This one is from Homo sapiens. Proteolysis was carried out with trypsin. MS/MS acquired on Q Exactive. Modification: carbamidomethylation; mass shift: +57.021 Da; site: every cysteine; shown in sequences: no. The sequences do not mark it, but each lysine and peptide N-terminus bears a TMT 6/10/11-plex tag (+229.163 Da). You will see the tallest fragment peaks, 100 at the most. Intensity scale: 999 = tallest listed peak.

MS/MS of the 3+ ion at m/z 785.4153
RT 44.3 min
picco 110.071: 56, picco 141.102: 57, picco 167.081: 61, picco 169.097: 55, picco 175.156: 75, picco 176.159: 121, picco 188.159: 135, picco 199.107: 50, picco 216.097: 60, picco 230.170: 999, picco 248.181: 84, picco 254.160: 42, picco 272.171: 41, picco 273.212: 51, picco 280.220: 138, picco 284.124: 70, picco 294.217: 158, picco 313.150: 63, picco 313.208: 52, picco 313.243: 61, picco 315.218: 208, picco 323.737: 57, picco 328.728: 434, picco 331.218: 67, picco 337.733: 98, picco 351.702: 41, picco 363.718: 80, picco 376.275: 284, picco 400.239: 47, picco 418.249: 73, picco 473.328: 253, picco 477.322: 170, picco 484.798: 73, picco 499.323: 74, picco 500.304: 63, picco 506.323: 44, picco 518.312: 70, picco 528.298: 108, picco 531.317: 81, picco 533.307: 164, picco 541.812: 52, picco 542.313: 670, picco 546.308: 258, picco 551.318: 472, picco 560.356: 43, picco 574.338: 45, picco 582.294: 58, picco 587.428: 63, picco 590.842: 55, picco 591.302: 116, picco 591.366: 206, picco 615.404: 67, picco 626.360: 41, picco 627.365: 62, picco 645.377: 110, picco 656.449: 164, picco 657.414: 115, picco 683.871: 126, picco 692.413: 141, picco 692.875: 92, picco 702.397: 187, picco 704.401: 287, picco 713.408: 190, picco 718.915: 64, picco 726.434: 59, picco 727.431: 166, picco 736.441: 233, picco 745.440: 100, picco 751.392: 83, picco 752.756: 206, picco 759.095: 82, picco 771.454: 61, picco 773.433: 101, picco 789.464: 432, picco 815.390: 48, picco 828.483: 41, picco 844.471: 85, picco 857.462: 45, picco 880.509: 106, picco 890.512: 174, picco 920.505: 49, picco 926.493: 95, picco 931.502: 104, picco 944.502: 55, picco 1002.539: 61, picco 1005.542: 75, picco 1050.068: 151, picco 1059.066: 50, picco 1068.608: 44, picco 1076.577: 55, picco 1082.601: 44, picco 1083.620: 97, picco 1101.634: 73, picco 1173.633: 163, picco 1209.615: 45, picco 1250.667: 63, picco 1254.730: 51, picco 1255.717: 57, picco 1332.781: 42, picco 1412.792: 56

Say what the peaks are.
[(230.170, "cleaved tag"), (284.124, "int DPA"), (294.217, "b1²⁺"), (313.150, "int PQS"), (328.728, "b2-H3PO4²⁺"), (376.275, "y1"), (477.322, "y2"), (484.798, "b5-H3PO4²⁺"), (542.313, "b6-H3PO4²⁺"), (574.338, "y3-NH3"), (582.294, "b6-H2O²⁺"), (587.428, "b1"), (590.842, "b7-H3PO4²⁺"), (591.302, "b6²⁺"), (591.366, "y3"), (626.360, "b8-H3PO4²⁺"), (656.449, "b2-H3PO4"), (683.871, "b9-H3PO4²⁺"), (692.413, "y4"), (726.434, "a2"), (752.756, "parent-H3PO4³⁺"), (771.454, "y5-H2O"), (789.464, "y5"), (890.512, "y6"), (1005.542, "y7"), (1076.577, "y8"), (1083.620, "b6-H3PO4"), (1173.633, "y9")]

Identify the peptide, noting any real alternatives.
1. KS(ph)PQSDPADTPTNTK (confidence 95%)

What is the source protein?
Proliferation marker protein Ki-67 (MKI67, P46013), residues 1860 to 1874.

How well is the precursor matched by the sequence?
Calc. m/z 785.4118, error +4.5 ppm.